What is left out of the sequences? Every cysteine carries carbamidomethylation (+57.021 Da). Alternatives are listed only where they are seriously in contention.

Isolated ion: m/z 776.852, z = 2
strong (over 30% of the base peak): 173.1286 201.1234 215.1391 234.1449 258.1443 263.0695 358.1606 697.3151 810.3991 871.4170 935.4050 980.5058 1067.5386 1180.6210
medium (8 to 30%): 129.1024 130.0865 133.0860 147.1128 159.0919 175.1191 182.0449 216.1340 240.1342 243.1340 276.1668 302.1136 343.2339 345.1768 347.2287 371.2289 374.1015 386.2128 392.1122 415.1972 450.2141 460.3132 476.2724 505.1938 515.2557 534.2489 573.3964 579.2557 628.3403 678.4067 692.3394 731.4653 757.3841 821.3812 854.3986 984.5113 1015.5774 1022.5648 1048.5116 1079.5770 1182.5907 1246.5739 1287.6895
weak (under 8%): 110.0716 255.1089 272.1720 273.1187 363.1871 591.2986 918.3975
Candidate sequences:
- IEDM(ox)INELEQM(ox)R [0.99]
Calculated monoisotopic mass: 1551.6909 Da | Intensity explained: 24% | Cleavages seen: 8 of 11 | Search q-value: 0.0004 | Neutral mass: 1551.689 Da | Order not fixed by the main ion series: I1-E2, I5-N6, Q10-M11
Ions assigned:
ion	m/z
y_1+	175.12
a_2+	215.14
b_2+	243.13
b_3+	358.16
y_3-CH4SO+	386.21
y_3+	450.21
b_4+	505.19
y_4-CH4SO+	515.26
y_4+	579.26
y_5-CH4SO+	628.34
y_5+	692.34
y_6-CH4SO+	757.38
y_6+	821.38
y_7-NH3+	918.40
y_8-CH4SO+	984.51
y_8+	1048.51
y_10-CH4SO+	1246.57

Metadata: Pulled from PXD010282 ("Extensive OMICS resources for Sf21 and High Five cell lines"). The study's record names Spodoptera frugiperda and Trichoplusia ni. Sample details: strain: Sf21; material: cells; extract: tryptic peptides, high pH reversed-phase prefractionated; method: MaxQuant Andromeda peak list, HCD FTMS. Digested with trypsin. Fragment peaks have been charge-reduced to 1+ wherever their charge could be determined.